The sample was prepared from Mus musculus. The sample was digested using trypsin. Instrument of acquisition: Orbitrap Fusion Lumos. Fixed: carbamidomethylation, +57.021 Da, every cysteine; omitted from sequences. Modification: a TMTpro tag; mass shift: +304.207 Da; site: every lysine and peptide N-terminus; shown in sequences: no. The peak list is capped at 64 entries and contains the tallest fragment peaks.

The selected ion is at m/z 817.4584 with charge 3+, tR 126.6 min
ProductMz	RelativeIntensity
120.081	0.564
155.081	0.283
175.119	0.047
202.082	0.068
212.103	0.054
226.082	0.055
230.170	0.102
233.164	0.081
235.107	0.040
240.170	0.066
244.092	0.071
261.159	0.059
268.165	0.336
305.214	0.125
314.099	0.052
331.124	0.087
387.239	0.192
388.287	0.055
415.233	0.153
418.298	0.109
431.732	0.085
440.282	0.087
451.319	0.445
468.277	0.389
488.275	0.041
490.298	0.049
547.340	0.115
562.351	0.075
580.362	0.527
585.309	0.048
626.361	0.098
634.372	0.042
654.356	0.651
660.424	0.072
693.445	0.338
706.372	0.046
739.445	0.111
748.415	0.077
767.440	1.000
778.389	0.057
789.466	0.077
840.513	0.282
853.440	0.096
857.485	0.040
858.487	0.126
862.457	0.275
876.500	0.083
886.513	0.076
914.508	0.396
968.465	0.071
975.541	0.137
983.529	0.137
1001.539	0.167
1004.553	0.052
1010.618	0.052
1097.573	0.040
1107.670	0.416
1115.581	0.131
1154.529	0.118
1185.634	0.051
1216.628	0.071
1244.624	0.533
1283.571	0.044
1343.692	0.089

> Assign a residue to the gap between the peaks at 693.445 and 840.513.
Gap of 147.068 observed, consistent with residue mass 147.068 for phenylalanine (F).

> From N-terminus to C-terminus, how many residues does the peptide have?
It has 15 residues.

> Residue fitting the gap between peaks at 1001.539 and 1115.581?
The interval measures 114.042 and matches asparagine (N), residue mass 114.043.

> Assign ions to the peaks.
immonium F 120.081 | int PG 155.081 | int SN 202.082 | int NE-H2O 226.082 | int LF-CO 233.164 | int FS 235.107 | int NE 244.092 | int LF 261.159 | int PGL 268.165 | tag ion 305.214 | int SNE 331.124 | int PGLF 415.233 | a1+ 440.282 | y1+ 451.319 | b1+ 468.277 | y2-H2O+ 562.351 | y2+ 580.362 | a2+ 626.361 | b2+ 654.356 | y3+ 693.445 | a3+ 739.445 | b3+ 767.440 | y4+ 840.513 | a4+ 886.513 | b4+ 914.508 | b5-H2O+ 983.529 | b5+ 1001.539 | y6+ 1010.618 | b6-H2O+ 1097.573 | y7+ 1107.670 | b6+ 1115.581 | a7+ 1216.628 | b7+ 1244.624 | b8+ 1343.692

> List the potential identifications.
1) YWLFSNEVPGLFIEK	99%
Another precursor seems to contribute: IEIESFFEGEDFSETLTR/3 at m/z 818.41, with y1+ 175.119 | y4+ 490.298 | b2+ 547.340 | b3+ 660.424 | y6+ 706.372 | b4+ 789.466 | y7+ 853.440 | b5+ 876.500 | y8+ 968.465 | y10+ 1154.529 | y11+ 1283.571